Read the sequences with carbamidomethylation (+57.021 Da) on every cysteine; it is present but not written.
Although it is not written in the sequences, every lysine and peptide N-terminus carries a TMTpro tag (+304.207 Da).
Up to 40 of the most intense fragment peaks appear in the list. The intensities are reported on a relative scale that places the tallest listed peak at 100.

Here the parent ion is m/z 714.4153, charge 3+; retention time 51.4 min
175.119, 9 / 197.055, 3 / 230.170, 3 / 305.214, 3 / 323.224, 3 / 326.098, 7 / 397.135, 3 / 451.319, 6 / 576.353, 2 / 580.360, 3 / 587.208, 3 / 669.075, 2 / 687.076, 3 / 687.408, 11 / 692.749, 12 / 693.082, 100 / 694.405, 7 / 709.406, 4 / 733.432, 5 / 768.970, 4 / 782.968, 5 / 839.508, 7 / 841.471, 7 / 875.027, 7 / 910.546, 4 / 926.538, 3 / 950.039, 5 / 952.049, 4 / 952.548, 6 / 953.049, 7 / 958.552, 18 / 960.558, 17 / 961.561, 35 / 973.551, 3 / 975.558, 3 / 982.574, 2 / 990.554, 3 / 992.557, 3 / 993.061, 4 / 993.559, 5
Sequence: KREELSNVLAAM(+15.99)R
ID confidence: 90%
PTMs: oxidation on M12 | Formula: C79[13C]14H163N23[15N]4O27S | Matched intensity: 44% | Cleavages seen: 7 of 12 | Protein match: Large ribosomal subunit protein eL36 (RPL36, Q9Y3U8) | Residues: 86-98
Identified fragments: y1 = 175.119 | intact tag = 305.214 | b4 2+ = 576.353 | precursor-CH4SO 3+ = 693.082 | b7 2+ = 733.432 | b8 2+ = 782.968 | b9 2+ = 839.508 | b10 2+ = 875.027 | b11 2+ = 910.546 | y9-CH4SO = 926.538 | b12-NH3 2+ = 975.558

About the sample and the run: Organism: Homo sapiens. Enzyme used for proteolysis: trypsin. Peptides were fragmented with HCD and the spectra were recorded on Orbitrap Exploris 480.